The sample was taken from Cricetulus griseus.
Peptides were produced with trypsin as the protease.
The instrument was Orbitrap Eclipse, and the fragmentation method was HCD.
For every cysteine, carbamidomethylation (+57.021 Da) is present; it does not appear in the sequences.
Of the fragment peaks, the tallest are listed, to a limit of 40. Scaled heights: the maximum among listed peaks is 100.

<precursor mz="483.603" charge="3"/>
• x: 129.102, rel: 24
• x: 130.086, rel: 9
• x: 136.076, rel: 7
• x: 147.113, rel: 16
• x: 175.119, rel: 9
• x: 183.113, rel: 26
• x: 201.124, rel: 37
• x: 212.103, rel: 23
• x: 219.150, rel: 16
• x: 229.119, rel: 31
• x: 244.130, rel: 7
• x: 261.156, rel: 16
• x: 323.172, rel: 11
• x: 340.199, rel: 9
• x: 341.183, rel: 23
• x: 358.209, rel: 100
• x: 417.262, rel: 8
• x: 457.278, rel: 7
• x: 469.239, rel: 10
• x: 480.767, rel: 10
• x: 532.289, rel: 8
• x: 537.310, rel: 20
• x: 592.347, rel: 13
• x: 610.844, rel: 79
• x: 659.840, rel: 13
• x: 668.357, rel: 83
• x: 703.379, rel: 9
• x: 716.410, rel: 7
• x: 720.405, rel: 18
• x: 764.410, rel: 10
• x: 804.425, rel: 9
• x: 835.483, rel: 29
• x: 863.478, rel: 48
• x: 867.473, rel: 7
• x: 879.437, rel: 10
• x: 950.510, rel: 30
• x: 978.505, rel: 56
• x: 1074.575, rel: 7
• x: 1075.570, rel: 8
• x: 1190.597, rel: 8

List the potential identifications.
LDFLRPYSVPNK (0.99)

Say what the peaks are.
y3 at 358.209, y11++ at 668.357, y10++ at 610.844, a2 at 201.124, b2 at 229.119, y1-H2O at 129.102, y3-NH3 at 341.183, int. PN at 212.103, y9++ at 537.310, y1 at 147.113, y2 at 261.156, y11-NH3++ at 659.840, y8++ at 480.767, y3-H2O at 340.199, y7 at 804.425, y1-NH3 at 130.086, int. DFLR at 532.289, int. FLR at 417.262, y2-NH3 at 244.130, Y immonium at 136.076, y4 at 457.278

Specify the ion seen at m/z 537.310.
Ion y9++ is the peak at m/z 537.310: the last 9 residues (LRPYSVPNK), charge 2+.

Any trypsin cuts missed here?
No missed sites.

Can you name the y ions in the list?
y1, y2, y3, y4, y7, y8, y9, y10 and y11.